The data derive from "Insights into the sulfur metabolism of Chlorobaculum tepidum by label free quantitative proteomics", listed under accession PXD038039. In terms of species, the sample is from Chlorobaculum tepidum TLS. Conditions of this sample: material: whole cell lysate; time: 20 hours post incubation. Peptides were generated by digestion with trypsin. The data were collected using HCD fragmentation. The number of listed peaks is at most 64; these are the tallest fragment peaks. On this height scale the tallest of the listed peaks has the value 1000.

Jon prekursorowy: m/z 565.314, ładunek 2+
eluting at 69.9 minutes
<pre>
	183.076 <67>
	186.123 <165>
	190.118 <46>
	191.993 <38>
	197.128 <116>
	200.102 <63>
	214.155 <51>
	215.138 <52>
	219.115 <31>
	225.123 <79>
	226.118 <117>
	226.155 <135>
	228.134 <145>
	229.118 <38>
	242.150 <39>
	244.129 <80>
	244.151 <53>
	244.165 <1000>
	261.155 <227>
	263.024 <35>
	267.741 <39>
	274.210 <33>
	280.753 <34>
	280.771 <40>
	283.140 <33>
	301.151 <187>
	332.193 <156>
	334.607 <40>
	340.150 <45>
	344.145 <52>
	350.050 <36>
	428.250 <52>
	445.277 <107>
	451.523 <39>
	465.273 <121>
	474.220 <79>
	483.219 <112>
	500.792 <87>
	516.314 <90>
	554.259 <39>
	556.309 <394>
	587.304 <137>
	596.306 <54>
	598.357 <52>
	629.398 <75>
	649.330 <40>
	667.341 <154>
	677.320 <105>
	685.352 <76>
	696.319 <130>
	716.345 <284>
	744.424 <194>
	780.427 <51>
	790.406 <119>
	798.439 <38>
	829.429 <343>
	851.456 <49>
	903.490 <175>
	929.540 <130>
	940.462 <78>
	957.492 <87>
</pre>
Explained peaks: y2 at 261.155 | y3 at 332.193 | y4 at 445.277 | y5 at 516.314 | y6 at 629.398 | y7 at 744.424 | y9 at 929.540 | y9 2+ at 465.273 | y10 2+ at 500.792 | b7 at 685.352 | b8 at 798.439 | y2-NH3 at 244.129 | y4-NH3 at 428.250 | b2-H2O at 183.076 | b5-H2O at 483.219 | b6-H2O at 596.306 | b7-H2O at 667.341 | b8-H2O at 780.427 | b9-H2O at 851.456 | parent-H2O 2+ at 556.309 | int. GKD at 301.151
Top hit: EAGKDIALANK (near certain)
Modifications: none; Elemental formula: C48H84N14O17; Matched intensity: 37%; Bonds covered: 8 of 10; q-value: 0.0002; Protein match: 1-deoxy-D-xylulose 5-phosphate reductoisomerase (dxr, Q8KG43); Organism: Chlorobaculum tepidum; Neutral mass: 1128.613 Da; Residues whose order the peaks leave open: G3-K4, N10-K11